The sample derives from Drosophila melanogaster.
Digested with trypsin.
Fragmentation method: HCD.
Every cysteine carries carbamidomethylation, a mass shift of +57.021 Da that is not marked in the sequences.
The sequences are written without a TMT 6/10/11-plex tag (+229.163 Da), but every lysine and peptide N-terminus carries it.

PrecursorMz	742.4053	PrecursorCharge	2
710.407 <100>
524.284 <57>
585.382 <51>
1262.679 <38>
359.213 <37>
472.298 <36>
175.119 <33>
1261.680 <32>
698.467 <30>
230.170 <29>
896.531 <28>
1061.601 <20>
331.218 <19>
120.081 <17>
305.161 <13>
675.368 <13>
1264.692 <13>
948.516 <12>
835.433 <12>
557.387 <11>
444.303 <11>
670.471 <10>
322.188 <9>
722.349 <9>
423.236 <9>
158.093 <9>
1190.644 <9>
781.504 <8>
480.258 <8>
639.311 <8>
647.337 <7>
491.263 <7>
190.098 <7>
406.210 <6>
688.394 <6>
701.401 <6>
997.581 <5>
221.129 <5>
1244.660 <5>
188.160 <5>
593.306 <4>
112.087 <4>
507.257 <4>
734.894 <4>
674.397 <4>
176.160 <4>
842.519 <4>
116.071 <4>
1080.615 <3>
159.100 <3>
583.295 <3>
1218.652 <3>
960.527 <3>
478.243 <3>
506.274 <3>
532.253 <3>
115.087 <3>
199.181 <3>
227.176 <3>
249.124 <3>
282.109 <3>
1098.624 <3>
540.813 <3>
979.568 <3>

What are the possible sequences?
- ELLLM(ox)DTTFR - 99%

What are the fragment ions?
- 112.087: imm(R-NH3)
- 120.081: imm(F)
- 158.093: y1-NH3
- 175.119: y1
- 199.181: internal LL-CO
- 221.129: internal TF-CO
- 227.176: internal LL
- 230.170: intact tag
- 249.124: internal TF
- 305.161: y2-NH3
- 322.188: y2
- 331.218: a1
- 359.213: b1
- 406.210: y3-NH3
- 423.236: y3
- 444.303: a2
- 472.298: b2
- 506.274: y4-H2O
- 507.257: y4-NH3
- 524.284: y4
- 557.387: a3
- 585.382: b3
- 639.311: y5
- 670.471: a4
- 698.467: b4
- 710.407: prec-CH4SO++
- 722.349: y6-CH4SO
- 781.504: b5-CH4SO
- 835.433: y7-CH4SO
- 896.531: b6-CH4SO
- 948.516: y8-CH4SO
- 960.527: b6
- 997.581: b7-CH4SO
- 1061.601: y9-CH4SO
- 1098.624: b8-CH4SO

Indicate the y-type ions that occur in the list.
y1, y2, y3, y4 and y5.

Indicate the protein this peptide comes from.
Pyruvate carboxylase (Pcb, Q0E9E2), residues 581 to 590.